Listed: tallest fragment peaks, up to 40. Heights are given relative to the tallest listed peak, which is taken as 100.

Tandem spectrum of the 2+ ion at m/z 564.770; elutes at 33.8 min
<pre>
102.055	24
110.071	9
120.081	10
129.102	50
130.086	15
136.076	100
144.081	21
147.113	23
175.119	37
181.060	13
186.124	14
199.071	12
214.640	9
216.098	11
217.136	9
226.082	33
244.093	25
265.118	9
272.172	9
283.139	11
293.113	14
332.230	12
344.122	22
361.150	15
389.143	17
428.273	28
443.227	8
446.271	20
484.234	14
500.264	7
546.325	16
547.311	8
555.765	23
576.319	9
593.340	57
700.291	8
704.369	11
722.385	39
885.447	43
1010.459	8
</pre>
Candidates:
* ENYEFNGKK, probability 0.99
PTMs: none
Elemental formula: C50H73N13O17
Bonds covered: 6 of 8
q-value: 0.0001
From protein: Long-chain fatty acid transport protein 2 (Slc27a2, O35488)
Species: Mus musculus
Precursor neutral mass: 1127.525 Da
Residues whose order the peaks leave open: E1-N2, G7-K8
Marked peaks: 102.055 (a1) | 120.081 (F immonium) | 129.102 (y1-H2O) | 130.086 (y1-NH3) | 136.076 (Y immonium) | 147.113 (y1) | 186.124 (GK internal) | 216.098 (a2) | 226.082 (b2-H2O) | 244.093 (b2) | 265.118 (YE-CO internal) | 293.113 (YE internal) | 332.230 (y3) | 389.143 (b3-H2O) | 443.227 (y7^2+) | 446.271 (y4) | 555.765 (precursor-H2O^2+) | 576.319 (y5-NH3) | 593.340 (y5) | 704.369 (y6-H2O) | 722.385 (y6) | 885.447 (y7)

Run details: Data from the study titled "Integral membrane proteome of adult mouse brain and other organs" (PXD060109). The sample was obtained from Mus musculus. Experimental condition: genotype: wild type; material: kidney; extract: integral membrane fraction (carbonate-extracted); time: adult. Protein cleavage by trypsin.